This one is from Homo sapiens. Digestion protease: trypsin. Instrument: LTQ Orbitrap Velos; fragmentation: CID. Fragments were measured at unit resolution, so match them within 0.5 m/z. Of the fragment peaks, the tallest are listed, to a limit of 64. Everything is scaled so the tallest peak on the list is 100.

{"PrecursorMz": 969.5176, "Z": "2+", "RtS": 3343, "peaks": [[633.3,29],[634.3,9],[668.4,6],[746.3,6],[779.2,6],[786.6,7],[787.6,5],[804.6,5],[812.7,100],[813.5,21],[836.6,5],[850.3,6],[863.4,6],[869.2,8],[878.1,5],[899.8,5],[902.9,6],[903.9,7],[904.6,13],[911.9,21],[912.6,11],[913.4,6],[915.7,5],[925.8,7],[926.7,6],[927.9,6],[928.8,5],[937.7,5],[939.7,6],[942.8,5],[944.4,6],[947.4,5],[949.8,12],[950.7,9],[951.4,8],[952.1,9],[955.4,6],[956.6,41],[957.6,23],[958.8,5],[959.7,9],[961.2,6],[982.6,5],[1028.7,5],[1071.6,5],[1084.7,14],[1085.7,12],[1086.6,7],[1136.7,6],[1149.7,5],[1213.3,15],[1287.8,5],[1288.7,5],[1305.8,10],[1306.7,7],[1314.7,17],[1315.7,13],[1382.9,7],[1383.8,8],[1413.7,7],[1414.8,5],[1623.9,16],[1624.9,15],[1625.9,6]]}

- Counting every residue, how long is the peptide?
  Length: 18 residues.

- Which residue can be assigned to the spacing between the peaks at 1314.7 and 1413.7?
  For a gap of 99.0, the match is valine (V), with residue mass 99.1.

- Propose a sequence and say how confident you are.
  - NSIPIVTEQPLISAGENR | firm, 99%

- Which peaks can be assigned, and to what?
  633.3 (y6); 634.3 (y6 iso1); 746.3 (y7); 812.7 (y15 2+); 836.6 (b8-H2O); 869.2 (y16 2+); 912.6 (y17 2+); 956.6 (y9); 957.6 (y9 iso1); 982.6 (b9); 1084.7 (y10); 1085.7 (y10 iso1); 1287.8 (b12-H2O); 1288.7 (b12-NH3); 1305.8 (b12); 1306.7 (b12 iso1); 1314.7 (y12); 1315.7 (y12 iso1); 1413.7 (y13); 1414.8 (y13 iso1); 1623.9 (y15); 1624.9 (y15 iso1)

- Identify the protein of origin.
  Grainyhead-like protein 1 homolog (GRHL1, Q9NZI5), residues 94 to 111.

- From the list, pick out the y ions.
  y6, y7, y9, y10, y12, y13, y15, y16 and y17.